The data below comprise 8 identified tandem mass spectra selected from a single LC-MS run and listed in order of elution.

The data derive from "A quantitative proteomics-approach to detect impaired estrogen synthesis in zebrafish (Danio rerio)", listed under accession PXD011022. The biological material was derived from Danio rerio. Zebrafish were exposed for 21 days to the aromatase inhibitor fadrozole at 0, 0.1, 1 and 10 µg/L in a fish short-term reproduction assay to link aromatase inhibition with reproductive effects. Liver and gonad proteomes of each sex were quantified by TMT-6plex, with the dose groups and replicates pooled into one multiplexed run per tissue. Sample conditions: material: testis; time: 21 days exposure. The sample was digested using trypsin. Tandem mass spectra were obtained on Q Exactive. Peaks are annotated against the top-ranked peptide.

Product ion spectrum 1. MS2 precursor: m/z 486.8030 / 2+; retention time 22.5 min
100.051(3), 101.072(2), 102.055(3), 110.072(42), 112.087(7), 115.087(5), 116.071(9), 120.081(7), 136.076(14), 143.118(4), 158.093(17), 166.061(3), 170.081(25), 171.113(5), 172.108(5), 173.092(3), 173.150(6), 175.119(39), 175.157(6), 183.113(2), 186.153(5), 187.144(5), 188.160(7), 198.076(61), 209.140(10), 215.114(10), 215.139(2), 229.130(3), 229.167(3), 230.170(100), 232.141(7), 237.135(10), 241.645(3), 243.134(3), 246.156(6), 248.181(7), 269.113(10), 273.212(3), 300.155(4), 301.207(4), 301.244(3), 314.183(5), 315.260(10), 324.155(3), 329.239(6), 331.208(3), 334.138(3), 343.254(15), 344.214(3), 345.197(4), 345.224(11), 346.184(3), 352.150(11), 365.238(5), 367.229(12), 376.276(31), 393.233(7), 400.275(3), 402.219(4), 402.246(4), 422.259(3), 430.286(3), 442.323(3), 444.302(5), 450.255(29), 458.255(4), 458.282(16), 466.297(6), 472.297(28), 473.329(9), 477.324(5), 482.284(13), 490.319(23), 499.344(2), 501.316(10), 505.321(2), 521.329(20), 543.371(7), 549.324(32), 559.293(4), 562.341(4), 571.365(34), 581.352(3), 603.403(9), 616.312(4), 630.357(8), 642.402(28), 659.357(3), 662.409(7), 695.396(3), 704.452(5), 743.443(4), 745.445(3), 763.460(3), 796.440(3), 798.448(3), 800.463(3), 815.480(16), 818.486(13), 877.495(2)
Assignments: 175.119 -> y1+; 232.141 -> y2+; 331.208 -> y3+; 402.246 -> y4+; 501.316 -> y5+; 630.357 -> y6+; 343.254 -> b1+; 472.297 -> b2+; 571.365 -> b3+; 642.402 -> b4+; 158.093 -> y1-NH3+; 215.114 -> y2-NH3+; 314.183 -> y3-NH3+; 315.260 -> a1+; 444.302 -> a2+; 543.371 -> a3+; 300.155 -> int. EVA; 102.055 -> imm. E; 112.087 -> imm. R-NH3; 230.170 -> intact tag
Candidates, best first:
#1 (tmt)-LEVAVGR (prob. 99%)
Likely interfering peptide: (tmt)-YGVITNVHVAR [z=3] - 246.156 -> y2+; 345.224 -> y3+; 450.255 -> b2+; 482.284 -> y4+; 549.324 -> b3+; 581.352 -> y5+; 662.409 -> b4+; 695.396 -> y6+; 763.460 -> b5+; 796.440 -> y7+; 877.495 -> b6+

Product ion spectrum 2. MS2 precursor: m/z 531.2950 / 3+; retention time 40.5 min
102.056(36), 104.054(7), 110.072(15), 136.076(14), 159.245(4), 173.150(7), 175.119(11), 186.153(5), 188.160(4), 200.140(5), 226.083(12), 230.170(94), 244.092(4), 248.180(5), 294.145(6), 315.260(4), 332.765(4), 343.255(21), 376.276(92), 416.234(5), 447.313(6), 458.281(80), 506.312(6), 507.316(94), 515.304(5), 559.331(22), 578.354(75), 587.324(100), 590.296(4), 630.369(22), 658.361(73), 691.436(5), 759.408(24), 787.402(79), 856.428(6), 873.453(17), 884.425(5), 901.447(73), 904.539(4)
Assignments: 376.276 -> y1+; 507.316 -> y2+; 578.354 -> y3+; 691.436 -> y4+; 343.255 -> b1+; 458.281 -> b2+; 587.324 -> b3+; 658.361 -> b4+; 787.402 -> b5+; 901.447 -> b6+; 884.425 -> b6-NH3+; 315.260 -> a1+; 559.331 -> a3+; 630.369 -> a4+; 759.408 -> a5+; 873.453 -> a6+; 226.083 -> int. EN-H2O; 244.092 -> int. EN; 102.056 -> imm. E; 104.054 -> imm. M; 230.170 -> intact tag
Candidates, best first:
#1 (tmt)-LDEAENLAMK(tmt) (prob. 99%)

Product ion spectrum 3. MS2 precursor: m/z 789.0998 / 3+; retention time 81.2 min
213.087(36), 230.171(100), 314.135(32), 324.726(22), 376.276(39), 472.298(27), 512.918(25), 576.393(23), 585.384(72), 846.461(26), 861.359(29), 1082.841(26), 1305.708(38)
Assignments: 376.276 -> y1+; 576.393 -> y3+; 1305.708 -> y10+; 472.298 -> b2+; 585.384 -> b3+; 846.461 -> b5+; 213.087 -> int. PD; 314.135 -> int. TPD; 230.171 -> intact tag
Candidates, best first:
#1 (tmt)-LEIC(cam)TLTPDTLTSDSLK(tmt) (prob. 90%)

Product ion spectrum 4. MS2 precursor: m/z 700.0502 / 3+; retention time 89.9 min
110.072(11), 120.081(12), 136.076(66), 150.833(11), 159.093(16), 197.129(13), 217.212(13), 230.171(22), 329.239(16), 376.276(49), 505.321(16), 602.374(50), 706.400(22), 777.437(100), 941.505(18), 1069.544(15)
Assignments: 376.276 -> y1+; 505.321 -> y2+; 602.374 -> y3+; 706.400 -> b4+; 777.437 -> b5+; 1069.544 -> b7+; 120.081 -> imm. F; 136.076 -> imm. Y; 230.171 -> intact tag
Candidates, best first:
#1 (tmt)-EISFAYEVLTNPEK(tmt) (prob. 90%)

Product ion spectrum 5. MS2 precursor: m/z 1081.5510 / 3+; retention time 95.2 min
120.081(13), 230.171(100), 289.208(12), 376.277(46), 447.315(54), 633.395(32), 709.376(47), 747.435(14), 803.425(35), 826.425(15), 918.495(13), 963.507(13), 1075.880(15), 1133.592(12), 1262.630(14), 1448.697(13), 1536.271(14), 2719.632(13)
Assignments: 376.277 -> y1+; 447.315 -> y2+; 633.395 -> y3+; 747.435 -> y4+; 918.495 -> y6+; 1133.592 -> y9+; 803.425 -> b6+; 709.376 -> b11++; 1448.697 -> y12-NH3+; 289.208 -> a1+; 1075.880 -> p-NH3+++; 120.081 -> imm. F; 230.171 -> intact tag
Candidates, best first:
#1 (tmt)-SGPFGQVFRPDNFVFGQSGAGNNWAK(tmt) (prob. 90%)

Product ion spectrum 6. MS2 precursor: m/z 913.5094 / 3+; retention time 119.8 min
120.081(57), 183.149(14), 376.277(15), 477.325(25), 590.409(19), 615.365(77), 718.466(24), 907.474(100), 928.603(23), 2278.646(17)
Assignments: 376.277 -> y1+; 477.325 -> y2+; 590.409 -> y3+; 718.466 -> y4+; 928.603 -> y6+; 615.365 -> b4+; 907.474 -> b6+; 120.081 -> imm. F
Candidates, best first:
#1 (tmt)-GSLQYEFATEILQTPIQLTK(tmt) (prob. 90%)

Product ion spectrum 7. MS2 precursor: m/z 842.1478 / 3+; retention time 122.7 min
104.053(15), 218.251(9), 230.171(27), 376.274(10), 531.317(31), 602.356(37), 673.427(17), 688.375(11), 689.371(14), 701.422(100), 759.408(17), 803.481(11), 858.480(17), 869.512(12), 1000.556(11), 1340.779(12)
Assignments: 376.274 -> y1+; 803.481 -> y5+; 1340.779 -> y10+; 531.317 -> b3+; 602.356 -> b4+; 701.422 -> b5+; 869.512 -> b7+; 1000.556 -> b8+; 673.427 -> a5+; 104.053 -> imm. M; 230.171 -> intact tag
Candidates, best first:
#1 (tmt)-IGMAVPAMAIPPVIMNALEK(tmt) (prob. 90%)

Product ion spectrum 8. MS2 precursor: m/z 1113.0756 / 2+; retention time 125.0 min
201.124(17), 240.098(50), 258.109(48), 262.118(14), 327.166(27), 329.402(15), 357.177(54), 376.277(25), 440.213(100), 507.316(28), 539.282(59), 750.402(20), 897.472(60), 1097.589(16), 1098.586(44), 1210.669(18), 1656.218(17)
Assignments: 376.277 -> y1+; 507.316 -> y2+; 750.402 -> y4+; 897.472 -> y5+; 1097.589 -> y7+; 1210.669 -> y8+; 258.109 -> b3+; 357.177 -> b4+; 240.098 -> b3-H2O+; 440.213 -> b5-H2O+; 539.282 -> b6-H2O+; 201.124 -> int. VT; 262.118 -> int. FN
Candidates, best first:
#1 (ac)-ASGVTVEETVLTVFNEMK(tmt) (prob. 90%)